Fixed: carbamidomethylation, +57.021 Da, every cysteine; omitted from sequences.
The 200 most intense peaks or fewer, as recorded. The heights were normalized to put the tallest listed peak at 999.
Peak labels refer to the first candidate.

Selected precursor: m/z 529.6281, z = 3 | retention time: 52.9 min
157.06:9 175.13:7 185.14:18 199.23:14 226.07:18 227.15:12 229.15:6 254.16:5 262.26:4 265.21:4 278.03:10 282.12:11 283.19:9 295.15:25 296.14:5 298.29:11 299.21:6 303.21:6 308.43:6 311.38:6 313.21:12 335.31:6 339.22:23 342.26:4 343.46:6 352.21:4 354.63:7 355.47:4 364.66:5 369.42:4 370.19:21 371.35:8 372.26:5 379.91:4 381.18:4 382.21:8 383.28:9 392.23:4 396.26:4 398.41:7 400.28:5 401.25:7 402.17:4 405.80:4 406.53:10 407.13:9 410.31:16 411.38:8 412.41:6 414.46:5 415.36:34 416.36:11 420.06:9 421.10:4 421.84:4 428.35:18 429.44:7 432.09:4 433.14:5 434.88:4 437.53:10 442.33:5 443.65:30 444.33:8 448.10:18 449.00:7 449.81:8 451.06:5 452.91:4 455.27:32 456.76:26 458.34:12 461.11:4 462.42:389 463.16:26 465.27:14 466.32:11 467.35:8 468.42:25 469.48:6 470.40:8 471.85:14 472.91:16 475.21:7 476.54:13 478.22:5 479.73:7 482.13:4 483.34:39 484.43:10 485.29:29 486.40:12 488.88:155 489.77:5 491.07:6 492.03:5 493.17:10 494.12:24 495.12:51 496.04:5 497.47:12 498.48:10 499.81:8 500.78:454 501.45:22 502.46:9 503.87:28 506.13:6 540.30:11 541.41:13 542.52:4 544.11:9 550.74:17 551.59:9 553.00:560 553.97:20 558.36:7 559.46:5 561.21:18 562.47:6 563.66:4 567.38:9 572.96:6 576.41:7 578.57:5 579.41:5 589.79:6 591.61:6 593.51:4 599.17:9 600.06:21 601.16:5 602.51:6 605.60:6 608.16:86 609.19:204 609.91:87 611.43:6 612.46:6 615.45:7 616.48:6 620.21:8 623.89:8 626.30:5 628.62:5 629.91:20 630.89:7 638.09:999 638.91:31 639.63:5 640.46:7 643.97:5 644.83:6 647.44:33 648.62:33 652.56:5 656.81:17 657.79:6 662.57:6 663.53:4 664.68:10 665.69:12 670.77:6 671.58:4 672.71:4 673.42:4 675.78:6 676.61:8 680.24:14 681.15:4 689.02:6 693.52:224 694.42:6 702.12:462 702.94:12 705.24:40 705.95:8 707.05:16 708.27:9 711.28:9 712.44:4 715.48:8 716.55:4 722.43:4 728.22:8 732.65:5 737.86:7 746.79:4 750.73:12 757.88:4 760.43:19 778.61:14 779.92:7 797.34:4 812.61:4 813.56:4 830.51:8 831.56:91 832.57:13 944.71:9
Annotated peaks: 415.36 [y7++], 488.88 [y8++ +F], 553.00 [y10++ +GA], 609.19 [y11++ +L], 638.09 [y12++ +G], 702.12 [y13++ +Q], 468.42 [y13+++], 500.78 [y14+++ +P], 370.19 [b4+], 483.34 [b5+ +L], 462.42 [y13-H2O+++], 295.15 [b3-H2O+], 456.76 [b10-H2O++], 455.27 [a5+], 484.43 [b5+ isotope]
Assignment: SPQGLGAFTAVVRQR (high)
Molecular formula: C69H115N23O20 | Monoisotopic mass: 1585.8689 Da | Precursor mass error: -4.0 ppm | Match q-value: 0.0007 | Measured neutral mass: 1585.862 Da | Order not fixed by the main ion series: G6-A7, T9-R15

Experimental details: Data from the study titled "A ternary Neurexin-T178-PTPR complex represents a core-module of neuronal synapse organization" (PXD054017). The study's record names Mus musculus and Rattus norvegicus. Recorded for this sample: material: brain membrane fraction; treatment: affinity purification with anti-PTPRS; method: Orbitrap Elite, CID top10. Enzymatic digestion was performed using trypsin. Fragmentation = CID. The fragment scans are low resolution (about ±0.5 m/z).